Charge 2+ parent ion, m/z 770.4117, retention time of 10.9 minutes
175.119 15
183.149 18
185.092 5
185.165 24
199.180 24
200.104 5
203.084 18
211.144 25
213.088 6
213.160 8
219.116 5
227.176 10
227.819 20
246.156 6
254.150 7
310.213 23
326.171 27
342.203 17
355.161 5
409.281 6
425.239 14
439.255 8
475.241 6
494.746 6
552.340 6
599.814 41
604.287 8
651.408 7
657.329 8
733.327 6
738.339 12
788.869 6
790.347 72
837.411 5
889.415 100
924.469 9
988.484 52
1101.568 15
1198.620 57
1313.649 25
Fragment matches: 175.119 = y1 +R, 475.241 = y3 +HY, 604.287 = y4 +E, 733.327 = y5 +E, 790.347 = y6 +G, 889.415 = y7 +V, 988.484 = y8 +V, 494.746 = y8 2+, 1101.568 = y9 +L, 1198.620 = y10 +P, 599.814 = y10 2+, 1313.649 = y11 +D, 657.329 = y11 2+, 227.176 = b2 +IL, 342.203 = b3 +D, 439.255 = b4 +P, 552.340 = b5 +L, 651.408 = b6 +V, 199.180 = a2, 183.149 = int. PL-CO, 185.092 = int. DP-CO, 185.165 = int. LV-CO, 211.144 = int. PL, 213.088 = int. DP, 213.160 = int. LV, 310.213 = int. PLV, 326.171 = int. LDP, 409.281 = int. PLVV, 425.239 = int. DPLV
Rank 1: ILDPLVVGEEHYR
Probability correct: 99%
Modifications: none | Chemical formula: C70H110N18O21 | Bond coverage: 10 of 12 | Order taken from the database: H11-Y12

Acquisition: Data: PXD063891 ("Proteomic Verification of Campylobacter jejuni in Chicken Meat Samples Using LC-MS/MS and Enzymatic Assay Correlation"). Bacterial colonies isolated from retail chicken meat, screened with a chromogenic hippuricase assay for Campylobacter jejuni, were analysed by shotgun proteomics to verify species identity. Isolates with both positive and negative enzymatic results were included. Sample details: material: bacterial colonies isolated from retail chicken meat; medium: selective agar, microaerobic, 37 °C; extract: whole-cell lysate, in-gel trypsin digest. Digestion enzyme: trypsin. The instrument was Orbitrap Exploris 240.